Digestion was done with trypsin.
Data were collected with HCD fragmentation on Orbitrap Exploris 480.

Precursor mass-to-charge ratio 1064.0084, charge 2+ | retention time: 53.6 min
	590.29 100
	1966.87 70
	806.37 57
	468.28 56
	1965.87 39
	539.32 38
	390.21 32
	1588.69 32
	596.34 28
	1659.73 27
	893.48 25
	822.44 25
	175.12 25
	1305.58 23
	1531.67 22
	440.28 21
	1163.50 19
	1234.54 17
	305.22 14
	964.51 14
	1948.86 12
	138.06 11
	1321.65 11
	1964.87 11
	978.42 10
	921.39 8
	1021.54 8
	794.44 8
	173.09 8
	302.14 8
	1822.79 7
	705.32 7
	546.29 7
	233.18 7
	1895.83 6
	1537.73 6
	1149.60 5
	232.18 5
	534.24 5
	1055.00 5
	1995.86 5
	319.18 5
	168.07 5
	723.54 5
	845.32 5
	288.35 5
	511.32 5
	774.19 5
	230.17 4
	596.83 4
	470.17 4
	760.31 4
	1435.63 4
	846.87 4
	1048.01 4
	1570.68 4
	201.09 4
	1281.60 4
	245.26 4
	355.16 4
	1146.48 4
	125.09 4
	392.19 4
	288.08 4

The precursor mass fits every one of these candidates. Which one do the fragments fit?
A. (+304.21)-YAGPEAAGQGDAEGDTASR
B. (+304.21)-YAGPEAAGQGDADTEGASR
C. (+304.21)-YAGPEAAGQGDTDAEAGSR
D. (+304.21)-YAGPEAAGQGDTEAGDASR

Answer: C ((+304.21)-YAGPEAAGQGDTDAEAGSR).

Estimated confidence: high, 99%
Fragment matches: 175.12 is y1; 319.18 is y3; 390.21 is y4; 590.29 is y6; 705.32 is y7; 806.37 is y8; 921.39 is y9; 978.42 is y10; 1163.50 is y12; 1234.54 is y13; 1305.58 is y14; 1531.67 is y16; 1588.69 is y17; 1659.73 is y18; 468.28 is b1; 539.32 is b2; 596.34 is b3; 822.44 is b5; 893.48 is b6; 964.51 is b7; 1021.54 is b8; 1149.60 is b9; 1321.65 is b11; 1537.73 is b13; 1146.48 is y12-NH3; 1570.68 is y17-H2O; 440.28 is a1; 511.32 is a2; 794.44 is a5; 1055.00 is p-H2O^2+; 173.09 is internal-EA-CO; 201.09 is internal-EA; 355.16 is internal-AGPE; 305.22 is tag ion